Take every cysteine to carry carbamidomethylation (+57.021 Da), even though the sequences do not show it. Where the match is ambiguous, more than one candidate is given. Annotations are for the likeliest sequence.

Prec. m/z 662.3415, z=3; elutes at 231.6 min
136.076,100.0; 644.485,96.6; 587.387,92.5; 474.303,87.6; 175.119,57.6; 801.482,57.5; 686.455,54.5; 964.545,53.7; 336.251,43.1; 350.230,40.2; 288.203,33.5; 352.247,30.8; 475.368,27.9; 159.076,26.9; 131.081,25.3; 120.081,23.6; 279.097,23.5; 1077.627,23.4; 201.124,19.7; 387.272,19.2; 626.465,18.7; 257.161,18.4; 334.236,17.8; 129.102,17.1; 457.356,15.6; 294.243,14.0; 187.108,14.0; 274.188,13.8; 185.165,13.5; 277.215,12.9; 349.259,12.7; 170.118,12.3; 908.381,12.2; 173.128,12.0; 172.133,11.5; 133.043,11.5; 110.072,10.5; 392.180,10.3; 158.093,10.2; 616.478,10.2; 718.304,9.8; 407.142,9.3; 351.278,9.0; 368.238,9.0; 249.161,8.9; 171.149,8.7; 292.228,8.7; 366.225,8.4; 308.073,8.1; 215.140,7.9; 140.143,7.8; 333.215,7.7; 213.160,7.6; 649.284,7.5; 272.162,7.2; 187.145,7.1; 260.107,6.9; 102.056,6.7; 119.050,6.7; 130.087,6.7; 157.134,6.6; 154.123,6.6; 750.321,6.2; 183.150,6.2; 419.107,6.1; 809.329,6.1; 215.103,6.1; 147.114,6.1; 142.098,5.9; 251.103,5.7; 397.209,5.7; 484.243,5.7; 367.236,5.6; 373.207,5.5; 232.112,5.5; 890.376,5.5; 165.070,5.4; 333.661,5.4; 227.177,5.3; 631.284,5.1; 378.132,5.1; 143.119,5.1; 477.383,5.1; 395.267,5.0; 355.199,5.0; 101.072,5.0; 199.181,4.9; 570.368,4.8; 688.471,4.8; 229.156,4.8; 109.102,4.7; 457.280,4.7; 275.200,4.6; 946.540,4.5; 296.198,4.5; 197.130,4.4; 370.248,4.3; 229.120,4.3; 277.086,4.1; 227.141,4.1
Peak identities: imm Y = 136.076, y5 = 587.387, y4 = 474.303, y1 = 175.119, y7 = 801.482, y6 = 686.455, y8 = 964.545, b2 = 159.076, a2 = 131.081, int YD = 279.097, y9 = 1077.627, int LS = 201.124, y3 = 387.272, y2-NH3 = 257.161, int DV-CO = 187.108, y2 = 274.188, int VL-CO = 185.165, b8 = 908.381, int LS-CO = 173.128, imm C(cam) = 133.043, int LYD = 392.180, y1-NH3 = 158.093, int M[+15.9949]CV = 407.142, int M[+15.9949]C = 308.073, int LT = 215.140, int VL = 213.160, b6 = 649.284, b3 = 272.162, int LT-CO = 187.145, int CV = 260.107, imm E = 102.056, int DV = 215.103, int YD-CO = 251.103, b5-H2O = 484.243, b4 = 373.207, int CV-CO = 232.112, b8-H2O = 890.376, int TEM[+15.9949] = 378.132, b4-H2O = 355.199, y5-NH3 = 570.368, y4-NH3 = 457.280, y8-H2O = 946.540, int LT-H2O = 197.130, y3-NH3 = 370.248, int EM[+15.9949] = 277.086
Candidate sequences:
#1 SALTEM[+15.9949]CVLYDVLSIVR (99%)
Mods: oxidation on M6
Formula: C86H145N21O28S2
Calculated mass: 1984.0009 Da
Intensity explained: 57%
Backbone bonds with an ion: 13 of 16
Source protein: Mediator of RNA polymerase II transcription subunit 17 (MED17, Q9NVC6)
Protein positions: 104-120
Residues the ladder does not order: S1-A2, E5-M6, C7-V8

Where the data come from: Sample from Homo sapiens. Experimental condition: material: peripheral blood mononuclear cells; treatment: inflammatory stimulation plus dexamethasone; extract: nuclear proteins; method: Q Exactive LC-MS/MS. Protein cleavage by trypsin. Which fragmentation method? HCD.